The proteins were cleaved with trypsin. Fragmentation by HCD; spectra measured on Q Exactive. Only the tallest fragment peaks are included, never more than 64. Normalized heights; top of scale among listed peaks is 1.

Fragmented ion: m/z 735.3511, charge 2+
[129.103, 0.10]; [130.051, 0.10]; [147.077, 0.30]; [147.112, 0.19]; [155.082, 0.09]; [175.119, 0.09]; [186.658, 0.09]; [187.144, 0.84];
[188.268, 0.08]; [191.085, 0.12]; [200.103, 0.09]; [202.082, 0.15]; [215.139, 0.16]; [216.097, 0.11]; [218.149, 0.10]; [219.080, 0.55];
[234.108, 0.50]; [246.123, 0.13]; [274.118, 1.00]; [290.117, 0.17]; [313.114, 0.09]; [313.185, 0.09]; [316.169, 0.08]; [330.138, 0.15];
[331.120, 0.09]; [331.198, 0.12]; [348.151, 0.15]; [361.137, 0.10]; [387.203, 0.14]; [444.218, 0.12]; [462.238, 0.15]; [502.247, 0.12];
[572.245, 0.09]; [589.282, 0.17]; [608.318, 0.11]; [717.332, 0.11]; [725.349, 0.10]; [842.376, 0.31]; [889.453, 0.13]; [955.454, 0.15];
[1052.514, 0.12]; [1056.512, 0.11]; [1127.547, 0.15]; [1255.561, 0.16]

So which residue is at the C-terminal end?
Lysine, K.

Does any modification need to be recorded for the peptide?
Yes, namely oxidation on M1.

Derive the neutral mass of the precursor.
M = (m/z − 1.00728) × 2 = 1468.688 Da.

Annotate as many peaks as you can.
147.112 is y1, 218.149 is y2, 889.453 is y8, 1052.514 is y9, 219.080 is b2, 290.117 is b3, 129.103 is y1-H2O, 155.082 is b2-CH4SO, 191.085 is a2

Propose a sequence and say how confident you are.
M[+15.9949]AAQYTNDIEVAK
Posterior probability: 99%
Other contenders: none in contention